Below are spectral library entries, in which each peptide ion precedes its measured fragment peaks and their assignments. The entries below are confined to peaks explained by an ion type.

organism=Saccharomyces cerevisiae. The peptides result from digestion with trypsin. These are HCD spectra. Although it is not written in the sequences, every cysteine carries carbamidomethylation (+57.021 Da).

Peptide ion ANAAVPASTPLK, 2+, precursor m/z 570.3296
84.081 118 Imm-K-17
86.097 397 Imm-L/I
129.103 248 y1-18
130.087 95 y1-17
131.083 84 internal AS-28
147.114 201 y1
159.078 80 internal AS
186.089 314 b2
257.127 424 b3
311.138 156 b4-17
328.165 271 b4
357.254 301 y3
427.235 76 b5
713.426 999 y7
812.495 170 y8
883.532 114 y9
Assignment confidence: 99%

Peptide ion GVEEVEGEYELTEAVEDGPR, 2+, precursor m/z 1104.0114
129.103 297 a2
157.098 211 b2
175.120 116 y1
229.120 178 internal VE
259.094 409 internal EE
286.142 289 b3
329.196 998 y3
340.154 178 internal VEE-18
358.165 226 internal VEE
387.190 115 a4
397.175 151 b4-18
415.186 569 b4
444.223 169 y4
486.260 205 a5
496.245 112 b5-18
514.254 172 b5
573.267 411 y5
643.298 143 b6
672.336 233 y6
743.374 378 y7
829.366 131 b8
872.417 421 y8
973.464 732 y9
1086.550 635 y10
1215.594 691 y11
1378.659 963 y12
1507.707 235 y13
1564.724 999 y14
1675.759 133 y15-18
1693.768 628 y15
1792.837 174 y16
Assignment confidence: 99%